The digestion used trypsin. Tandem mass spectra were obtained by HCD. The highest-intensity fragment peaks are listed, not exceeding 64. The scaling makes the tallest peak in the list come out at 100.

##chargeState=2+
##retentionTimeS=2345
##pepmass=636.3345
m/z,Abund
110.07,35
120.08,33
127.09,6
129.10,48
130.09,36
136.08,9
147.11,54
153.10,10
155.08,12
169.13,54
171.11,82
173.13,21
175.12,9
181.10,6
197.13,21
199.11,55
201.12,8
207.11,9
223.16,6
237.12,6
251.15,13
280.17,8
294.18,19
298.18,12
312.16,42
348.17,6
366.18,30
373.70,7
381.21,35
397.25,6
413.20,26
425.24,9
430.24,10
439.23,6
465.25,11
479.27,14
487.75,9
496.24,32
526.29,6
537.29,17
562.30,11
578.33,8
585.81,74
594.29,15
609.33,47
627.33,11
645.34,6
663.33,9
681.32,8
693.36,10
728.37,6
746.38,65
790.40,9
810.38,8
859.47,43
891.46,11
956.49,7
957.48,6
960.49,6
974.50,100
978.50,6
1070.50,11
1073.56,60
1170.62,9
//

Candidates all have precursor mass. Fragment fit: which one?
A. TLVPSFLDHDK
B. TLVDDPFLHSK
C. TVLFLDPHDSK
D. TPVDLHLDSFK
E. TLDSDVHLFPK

Answer D: TPVDLHLDSFK.

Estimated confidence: confident
Fragment annotation: [(110.07, "immonium H"), (120.08, "immonium F"), (129.10, "y1-H2O"), (130.09, "y1-NH3"), (147.11, "y1"), (169.13, "int PV-CO"), (171.11, "a2"), (181.10, "b2-H2O"), (197.13, "int PV"), (199.11, "b2"), (223.16, "int LH-CO"), (251.15, "int LH"), (280.17, "b3-H2O"), (294.18, "y2"), (298.18, "b3"), (312.16, "int PVD"), (366.18, "int DLH"), (373.70, "y6++"), (381.21, "y3"), (413.20, "b4"), (425.24, "int PVDL"), (430.24, "y7++"), (465.25, "int VDLH"), (487.75, "y8++"), (496.24, "y4"), (526.29, "b5"), (537.29, "y9++"), (562.30, "int PVDLH"), (585.81, "y10++"), (609.33, "y5"), (627.33, "precursor-H2O++"), (645.34, "b6-H2O"), (728.37, "y6-H2O"), (746.38, "y6"), (859.47, "y7"), (891.46, "b8"), (956.49, "y8-H2O"), (957.48, "y8-NH3"), (960.49, "b9-H2O"), (974.50, "y8"), (978.50, "b9"), (1073.56, "y9"), (1170.62, "y10")]